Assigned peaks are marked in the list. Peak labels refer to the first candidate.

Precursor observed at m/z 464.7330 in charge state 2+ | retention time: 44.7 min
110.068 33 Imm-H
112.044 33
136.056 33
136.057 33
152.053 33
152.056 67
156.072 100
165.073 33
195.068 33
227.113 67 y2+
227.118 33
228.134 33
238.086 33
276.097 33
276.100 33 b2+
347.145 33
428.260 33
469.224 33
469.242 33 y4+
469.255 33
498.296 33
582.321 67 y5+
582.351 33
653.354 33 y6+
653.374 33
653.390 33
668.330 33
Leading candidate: M[+15.9949]QAILEAH 99%
Modifications: oxidation on M1 | Formula: C39H65N11O13S | Calculated mass: 927.4484 Da | Error: +3.3 ppm | Backbone bonds with an ion: 4 of 7 | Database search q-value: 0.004 | Specificity: one end was not made by the enzyme | Order not shown by the fragments: M1-Q2, L5-E6, A7-H8

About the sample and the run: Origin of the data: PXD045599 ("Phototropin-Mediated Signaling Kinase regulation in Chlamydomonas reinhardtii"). Species sampled: Chlamydomonas reinhardtii. Protease for the digest: trypsin. For these measurements the instrument was TripleTOF 5600.